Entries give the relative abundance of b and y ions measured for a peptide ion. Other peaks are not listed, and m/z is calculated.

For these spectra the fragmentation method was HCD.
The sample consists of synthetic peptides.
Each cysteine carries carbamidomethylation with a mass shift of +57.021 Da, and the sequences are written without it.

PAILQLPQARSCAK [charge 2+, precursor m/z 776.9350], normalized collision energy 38
147.113	4	y1
169.097	84	b2
218.150	2	y2
282.181	63	b3
378.181	1	y3
395.265	15	b4
459.235	3	y8++
465.213	4	y4
523.324	13	b5
621.314	3	y5
636.408	2	b6
692.351	4	y6
820.409	3	y7
917.462	100	y8
1030.546	37	y9
1158.605	29	y10
1271.689	23	y11
1384.773	5	y12
1455.810	3	y13

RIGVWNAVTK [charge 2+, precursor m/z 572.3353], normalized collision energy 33
147.113	62	y1
248.160	79	y2
306.684	6	b5++
347.229	10	y3
363.706	15	b6++
399.224	22	b7++
418.266	4	y4
426.282	21	b4
499.283	11	b9++
612.362	16	b5
718.388	4	y6
726.405	56	b6
797.442	100	b7
874.478	4	y8
896.510	69	b8
997.558	22	b9

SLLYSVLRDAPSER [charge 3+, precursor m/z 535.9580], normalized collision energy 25
175.119	1	y1
201.123	30	b2
244.627	1	y4++
280.145	1	y5++
304.162	1	y2
314.207	8	b3
391.194	1	y3
415.709	1	y7++
466.782	1	b8++
472.251	2	y8++
477.271	1	b4
488.246	3	y4
521.786	3	y9++
524.295	1	b9++
559.283	3	y5
559.814	1	b10++
564.303	1	b5
565.302	27	y10++
646.833	66	y11++
663.371	1	b6
674.310	1	y6
703.375	100	y12++
759.917	1	y13++
1047.583	1	b9
1118.620	1	b10

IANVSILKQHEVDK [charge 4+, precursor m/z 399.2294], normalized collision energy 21
147.113	6	y1
185.128	10	b2
262.140	2	y2
299.171	2	b3
314.158	1	y5++
332.854	1	y8+++
361.208	3	y3
368.889	1	b10+++
398.240	1	b4
399.559	16	y10+++
432.582	6	y11+++
442.235	4	y7++
470.596	29	y12+++
483.268	3	b13+++
485.272	2	b5
490.251	4	y4
494.275	100	y13+++
498.777	19	y8++
555.319	12	y9++
598.835	80	y10++
627.310	1	y5
648.370	33	y11++
705.391	8	y12++
755.368	2	y6
883.463	1	y7

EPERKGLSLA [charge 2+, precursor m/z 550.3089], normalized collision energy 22
203.139	5	y2
290.171	5	y3
356.145	5	b3
372.740	4	y7++
403.255	2	y4
437.261	5	y8++
449.243	3	b8++
485.788	100	y9++
505.785	21	b9++
588.372	2	y6
640.341	5	b5
744.473	9	y7
810.447	6	b7
873.515	3	y8

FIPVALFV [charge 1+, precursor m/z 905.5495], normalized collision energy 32
261.160	30	b2
265.155	29	y2
358.213	13	b3
378.239	3	y3
449.276	4	y4
457.281	6	b4
528.318	100	b5
641.402	15	b6
645.397	38	y6
788.471	2	b7

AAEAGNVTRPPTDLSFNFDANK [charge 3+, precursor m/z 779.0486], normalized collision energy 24
143.081	43	b2
147.113	5	y1
261.156	5	y2
272.124	47	b3
332.193	11	y3
343.161	17	b4
400.183	7	b5
428.203	2	y7++
435.725	3	b9++
447.220	4	y4
484.251	3	b10++
514.226	6	b6
594.288	6	y5
613.294	13	b7
708.331	11	y6
714.342	6	b8
733.352	34	y13++
740.873	3	b15++
811.402	19	y14++
814.407	3	b16++
855.400	8	y7
861.926	100	y15++
870.443	15	b9
871.429	6	b17++
911.460	40	y16++
942.432	11	y8
967.496	9	b10
968.482	42	y17++
996.992	96	y18++
1032.511	69	y19++
1037.995	3	b20++
1055.516	8	y9
1097.032	21	y20++
1465.696	4	y13

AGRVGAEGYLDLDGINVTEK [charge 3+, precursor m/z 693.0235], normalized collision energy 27
129.066	1	b2
147.113	6	y1
276.155	6	y2
285.167	4	b3
349.683	4	b8++
377.203	24	y3
384.235	4	b4
431.214	29	b9++
438.227	3	y8++
441.257	4	b5
476.271	6	y4
487.756	10	b10++
494.769	6	y9++
512.294	8	b6
545.270	46	b11++
552.283	2	y10++
590.314	36	y5
601.812	6	b12++
608.825	4	y11++
641.337	19	b7
659.325	7	b13++
687.836	5	b14++
698.358	34	b8
703.398	11	y6
744.378	2	b15++
760.420	65	y7
801.400	3	b16++
850.934	4	b17++
861.421	84	b9
875.447	100	y8
901.458	1	b18++
974.505	21	b10
988.531	30	y9
1089.532	43	b11
1103.558	54	y10
1202.616	3	b12
1216.642	9	y11
1317.643	1	b13
1374.665	3	b14

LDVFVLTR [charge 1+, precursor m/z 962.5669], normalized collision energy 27
175.119	12	y1
276.167	2	y2
328.187	5	b3
475.255	9	b4
574.324	12	b5
687.408	3	b6
734.456	100	y6
788.455	2	b7